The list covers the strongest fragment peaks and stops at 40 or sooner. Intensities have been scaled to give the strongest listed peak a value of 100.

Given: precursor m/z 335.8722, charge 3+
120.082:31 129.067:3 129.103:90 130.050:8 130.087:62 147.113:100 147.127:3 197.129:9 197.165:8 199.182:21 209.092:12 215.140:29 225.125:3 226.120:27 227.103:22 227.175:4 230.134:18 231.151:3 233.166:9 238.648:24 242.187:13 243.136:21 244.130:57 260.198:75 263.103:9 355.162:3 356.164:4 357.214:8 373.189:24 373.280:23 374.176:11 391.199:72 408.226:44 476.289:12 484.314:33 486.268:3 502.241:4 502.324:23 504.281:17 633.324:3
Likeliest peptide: KDFIEILK, probability 0.99
Elemental formula: C48H80N10O13
Calculated mass: 1004.5906 Da
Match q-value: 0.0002
Order not shown by the fragments: K1-D2
Identified fragments:
y1 147.113
y2 260.198
y3 373.280
y4 502.324
b2 244.130
b3 391.199
b4 504.281
b5 633.324
y1-H2O 129.103
y1-NH3 130.087
y2-H2O 242.187
y4-H2O 484.314
b2-H2O 226.120
b2-NH3 227.103
b3-H2O 373.189
b3-NH3 374.176
b4-H2O 486.268
a4 476.289
int. IL-CO 199.182
int. IE-CO 215.140
int. IE-H2O 225.125
int. IL 227.175
int. IE 243.136
int. DF 263.103
immonium F 120.082

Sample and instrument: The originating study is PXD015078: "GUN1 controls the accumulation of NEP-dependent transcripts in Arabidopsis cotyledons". The sample comes from Arabidopsis thaliana. The sample: strain: Col-0; genotype: wild type; material: seedlings (cotyledons); treatment: none (no lincomycin); time: 6 days after sowing; extract: soluble protein fraction. The sample was digested using trypsin. Run on Q Exactive.